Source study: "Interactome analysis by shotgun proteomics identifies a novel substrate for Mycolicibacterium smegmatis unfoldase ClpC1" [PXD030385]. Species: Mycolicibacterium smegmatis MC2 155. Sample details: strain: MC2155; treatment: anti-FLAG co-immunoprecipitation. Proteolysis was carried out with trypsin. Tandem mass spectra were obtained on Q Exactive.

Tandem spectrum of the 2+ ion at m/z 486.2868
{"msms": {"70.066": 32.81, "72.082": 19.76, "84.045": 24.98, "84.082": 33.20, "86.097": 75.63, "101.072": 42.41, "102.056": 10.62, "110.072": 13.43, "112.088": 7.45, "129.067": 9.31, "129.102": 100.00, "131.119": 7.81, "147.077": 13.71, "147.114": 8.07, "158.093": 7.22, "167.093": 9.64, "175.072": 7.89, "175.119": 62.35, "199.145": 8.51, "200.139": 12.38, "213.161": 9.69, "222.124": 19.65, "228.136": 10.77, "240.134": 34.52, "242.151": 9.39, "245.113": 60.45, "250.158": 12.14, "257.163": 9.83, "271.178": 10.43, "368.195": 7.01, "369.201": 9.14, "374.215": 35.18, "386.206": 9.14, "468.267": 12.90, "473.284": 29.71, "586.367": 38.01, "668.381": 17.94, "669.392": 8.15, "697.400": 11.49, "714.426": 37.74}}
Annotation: 175.12: y1 +R | 374.22: y3 +AQ | 473.28: y4 +V | 586.37: y5 +L | 714.43: y6 +Q | 386.21: b3 +EKQ | 669.39: b6 +LVA | 158.09: y1-17 | 697.40: y6-17 | 240.13: b2-18 | 368.20: b3-18 | 102.06: a1 | 213.16: internal LV | 242.15: internal QL | 257.16: internal KQ | 72.08: V immonium | 84.05: E-18 immonium | 84.08: K-17 immonium | 86.10: L/I immonium | 101.07: Q immonium | 112.09: R-17 immonium
Assignment: EKQLVAQR (prob. 99%)
Modifications: none
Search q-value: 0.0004
Protein's organism: Mycolicibacterium smegmatis